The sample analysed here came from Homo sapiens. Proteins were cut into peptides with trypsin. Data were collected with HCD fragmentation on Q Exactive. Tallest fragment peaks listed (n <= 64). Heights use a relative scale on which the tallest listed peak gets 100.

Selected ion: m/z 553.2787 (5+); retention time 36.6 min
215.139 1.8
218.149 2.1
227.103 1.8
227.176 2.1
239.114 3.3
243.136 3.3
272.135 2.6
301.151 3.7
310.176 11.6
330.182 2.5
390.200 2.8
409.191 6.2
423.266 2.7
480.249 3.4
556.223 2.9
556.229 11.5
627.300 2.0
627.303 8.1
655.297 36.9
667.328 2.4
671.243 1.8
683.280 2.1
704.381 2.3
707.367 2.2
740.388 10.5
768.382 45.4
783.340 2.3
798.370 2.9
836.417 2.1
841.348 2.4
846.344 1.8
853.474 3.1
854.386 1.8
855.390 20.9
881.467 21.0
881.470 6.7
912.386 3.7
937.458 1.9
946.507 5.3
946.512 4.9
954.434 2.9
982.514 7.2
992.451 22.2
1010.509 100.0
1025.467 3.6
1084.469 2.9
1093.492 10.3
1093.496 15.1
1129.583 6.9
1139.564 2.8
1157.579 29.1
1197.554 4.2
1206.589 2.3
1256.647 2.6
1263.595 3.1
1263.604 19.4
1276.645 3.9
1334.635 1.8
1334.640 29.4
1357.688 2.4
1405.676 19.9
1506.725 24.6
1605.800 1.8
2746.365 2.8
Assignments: b8 = 1010.509; b6 = 768.382; b5 = 655.297; y12 = 1334.640; b9 = 1157.579; y14 = 1506.725; y8 = 992.451; b7 = 881.467; y7 = 855.390; y13 = 1405.676; y11 = 1263.604; y9 = 1093.496; y2 = 310.176; b4 = 556.229; a6 = 740.388; a5 = 627.303; a8 = 982.514; a9 = 1129.583; b3 = 409.191; b8-64 = 946.512; TAAG internal = 301.151; LE internal = 243.136; TH internal = 239.114; a7 = 853.474; y6 = 798.370; LEF internal = 390.200; b9-18 = 1139.564; b2 = 272.135; b10 = 1256.647; b11 = 1357.688; y5 = 667.328; y10 = 1206.589; b6-64 = 704.381; LL internal = 227.176; y15 = 1605.800; IT internal = 215.139
Leading candidate: RDHM(ox)VLLEFVTAAGITHGMDELYK, probability 99%
Chemical formula: C122H192N32O37S2
Precursor mass error: +0.1 ppm
Bonds covered: 19 of 23
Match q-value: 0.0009
Source protein: Green fluorescent protein (GFP, P42212)
Position in protein: 215-238
Neutral mass: 2761.357 Da
Residues the ladder does not order: R1-D2, D20-L22, Y23-K24